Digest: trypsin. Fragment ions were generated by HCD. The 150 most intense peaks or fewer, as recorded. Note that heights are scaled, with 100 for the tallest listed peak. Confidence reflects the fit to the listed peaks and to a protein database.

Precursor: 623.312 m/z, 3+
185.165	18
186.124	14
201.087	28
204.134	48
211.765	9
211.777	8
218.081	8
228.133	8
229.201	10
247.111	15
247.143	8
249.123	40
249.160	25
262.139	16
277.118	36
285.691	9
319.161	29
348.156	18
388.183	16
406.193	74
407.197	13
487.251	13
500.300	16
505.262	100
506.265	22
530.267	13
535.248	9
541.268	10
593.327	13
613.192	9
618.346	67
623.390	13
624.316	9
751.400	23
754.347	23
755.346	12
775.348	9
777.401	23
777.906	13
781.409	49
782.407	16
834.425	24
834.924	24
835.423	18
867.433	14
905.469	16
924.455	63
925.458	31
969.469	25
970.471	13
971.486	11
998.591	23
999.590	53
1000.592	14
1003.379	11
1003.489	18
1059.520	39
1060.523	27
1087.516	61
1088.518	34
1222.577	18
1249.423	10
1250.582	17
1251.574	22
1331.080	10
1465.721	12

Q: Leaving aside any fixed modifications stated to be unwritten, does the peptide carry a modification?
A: No modification to report.

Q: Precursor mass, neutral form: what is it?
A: Computed: 1866.914 Da. Method: (m/z − 1.00728) × 3.

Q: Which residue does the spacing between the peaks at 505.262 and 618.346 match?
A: gap=113.084; residue=leucine or isoleucine (L/I); residue mass=113.084

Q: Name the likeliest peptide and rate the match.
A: {"AENPRGELGYYIVSDGK": "99%"}

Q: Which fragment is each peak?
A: y2-H2O at 186.12 | b2 at 201.09 | y2 at 204.13 | y3 at 319.16 | y4-H2O at 388.18 | y4 at 406.19 | y4 M+1 at 407.20 | y5-H2O at 487.25 | y5 at 505.26 | y5 M+1 at 506.27 | y6 at 618.35 | b7 at 754.35 | b7 M+1 at 755.35 | y14++ at 777.40 | y14++ M+1 at 777.91 | y7 at 781.41 | y7 M+1 at 782.41 | y15++ at 834.43 | y15++ M+1 at 834.92 | y15++ M+2 at 835.42 | b8 at 867.43 | b9 at 924.46 | b9 M+1 at 925.46 | a10 at 1059.52 | a10 M+1 at 1060.52 | b10 at 1087.52 | b10 M+1 at 1088.52 | a11 at 1222.58 | b11 at 1250.58
Probable second peptide in the scan: FEAM[Oxidation]SAALFDK (2+, m/z 623.29): y2 at 262.14 | b2 at 277.12 | b3 at 348.16 | y5 at 593.33 | y7 at 751.40 | y9 at 969.47